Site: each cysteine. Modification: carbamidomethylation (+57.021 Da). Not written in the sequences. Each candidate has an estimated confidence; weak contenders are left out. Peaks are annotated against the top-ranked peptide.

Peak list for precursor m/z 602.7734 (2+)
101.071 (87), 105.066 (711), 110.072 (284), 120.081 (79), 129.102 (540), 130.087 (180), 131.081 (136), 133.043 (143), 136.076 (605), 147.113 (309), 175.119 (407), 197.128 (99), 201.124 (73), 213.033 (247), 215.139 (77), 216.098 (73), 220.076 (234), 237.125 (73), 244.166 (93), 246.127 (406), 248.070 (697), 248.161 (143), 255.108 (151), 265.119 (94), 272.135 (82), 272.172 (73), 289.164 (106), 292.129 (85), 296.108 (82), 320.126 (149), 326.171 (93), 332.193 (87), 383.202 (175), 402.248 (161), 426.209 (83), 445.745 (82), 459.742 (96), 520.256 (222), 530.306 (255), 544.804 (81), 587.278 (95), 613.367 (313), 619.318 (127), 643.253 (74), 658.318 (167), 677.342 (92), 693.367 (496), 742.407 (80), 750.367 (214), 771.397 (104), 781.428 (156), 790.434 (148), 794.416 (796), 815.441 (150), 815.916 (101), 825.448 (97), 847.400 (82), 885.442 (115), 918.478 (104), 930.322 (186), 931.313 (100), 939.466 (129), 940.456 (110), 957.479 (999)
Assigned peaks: 175.119: y1, 289.164: y2, 402.248: y3, 530.306: y4, 693.367: y5, 794.416: y6, 957.479: y7, 248.070: b2, 272.135: y2-NH3, 939.466: y7-H2O, 940.456: y7-NH3, 220.076: a2, 101.071: imm(Q), 133.043: imm(C(cam)), 136.076: imm(Y)
Candidates:
1) SCYTYQLNR (prob. 0.99)
Modified residues: only the fixed ones
Formula: C51H77N15O17S
Precursor error: -1.7 ppm
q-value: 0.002
Neutral mass: 1203.532 Da
Specificity: one end was not made by the enzyme
Order taken from the database: S1-C2

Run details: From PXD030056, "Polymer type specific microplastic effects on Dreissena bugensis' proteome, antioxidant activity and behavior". Material from Dreissena rostriformis bugensis was analysed. Sample details: material: digestive gland. The protein sample was treated with trypsin for digestion. The data come from Q Exactive HF-X.